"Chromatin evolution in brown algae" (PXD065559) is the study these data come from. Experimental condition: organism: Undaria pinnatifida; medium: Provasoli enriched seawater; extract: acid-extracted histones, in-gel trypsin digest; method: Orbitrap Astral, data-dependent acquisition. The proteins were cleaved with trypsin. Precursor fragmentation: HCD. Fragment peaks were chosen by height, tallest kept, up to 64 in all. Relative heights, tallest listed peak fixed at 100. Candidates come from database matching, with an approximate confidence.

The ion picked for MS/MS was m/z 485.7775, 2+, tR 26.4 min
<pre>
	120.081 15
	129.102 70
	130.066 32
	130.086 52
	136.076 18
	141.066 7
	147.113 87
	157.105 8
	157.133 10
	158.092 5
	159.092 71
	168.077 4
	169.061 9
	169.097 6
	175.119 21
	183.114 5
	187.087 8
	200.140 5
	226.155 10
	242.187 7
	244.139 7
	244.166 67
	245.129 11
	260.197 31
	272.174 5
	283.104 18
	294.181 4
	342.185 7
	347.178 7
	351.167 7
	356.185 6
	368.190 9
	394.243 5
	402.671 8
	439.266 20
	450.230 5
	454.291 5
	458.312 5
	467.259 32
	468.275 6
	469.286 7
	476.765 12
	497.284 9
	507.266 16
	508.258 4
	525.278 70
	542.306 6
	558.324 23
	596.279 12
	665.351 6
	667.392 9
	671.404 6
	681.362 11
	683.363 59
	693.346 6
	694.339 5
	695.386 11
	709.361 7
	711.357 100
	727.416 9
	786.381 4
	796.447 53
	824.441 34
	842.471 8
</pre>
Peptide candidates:
  (pyro)-QKREWIK, 80%
Peak labels:
y1-H2O: 129.102
y1-NH3: 130.086
y1: 147.113
W immonium: 159.092
y2-H2O: 242.187
y2: 260.197
b5-H2O²⁺: 347.178
b5²⁺: 356.185
a4: 497.284
b4-H2O: 507.266
b4: 525.278
a5: 683.363
b5-H2O: 693.346
b5: 711.357
a6: 796.447
b6: 824.441